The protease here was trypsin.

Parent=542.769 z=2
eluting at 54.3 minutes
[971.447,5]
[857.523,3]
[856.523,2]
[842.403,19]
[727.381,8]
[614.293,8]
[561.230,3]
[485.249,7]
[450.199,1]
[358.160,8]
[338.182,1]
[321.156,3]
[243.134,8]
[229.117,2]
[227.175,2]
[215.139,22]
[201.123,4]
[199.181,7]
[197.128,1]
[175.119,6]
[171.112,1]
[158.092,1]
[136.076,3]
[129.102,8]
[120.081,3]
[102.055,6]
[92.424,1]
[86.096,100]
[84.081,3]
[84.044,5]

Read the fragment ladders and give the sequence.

The neutral mass of the precursor (m/z 542.769, 2+) is 1083.523 Da.

Series: y; read from: C-terminus; start: water plus a proton (19.018):
y1 175.119: +156.101 = R
y2 338.182: +163.063 = Y
y3 485.249: +147.067 = F
y4 614.293: +129.044 = E
y5 727.381: +113.088 = L/I
y6 842.403: +115.022 = D
y7 971.447: +129.044 = E
Subtracting the last y ion from MH+: 113.08 = L/I

b ions read from the N-terminal end; the starting point is a proton (1.007):
b2 243.134: +242.127 = maybe E + L/I, or K + N; order not shown
b3 358.160: +115.026 = D

The match is LEDIEFYR (calculated mass 1083.524 Da). Note that the steps do not separate L from I.

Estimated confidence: 99%
Fragment ions: immonium E-H2O = 84.04; immonium L/I = 86.10; immonium E = 102.06; immonium F = 120.08; immonium Y = 136.08; y1-NH3 = 158.09; y1 = 175.12; internal DI-CO = 201.12; a2 = 215.14; internal DI = 229.12; b2 = 243.13; y2-NH3 = 321.16; y2 = 338.18; b3 = 358.16; y3 = 485.25; y4 = 614.29; y5 = 727.38; y6 = 842.40; y7 = 971.45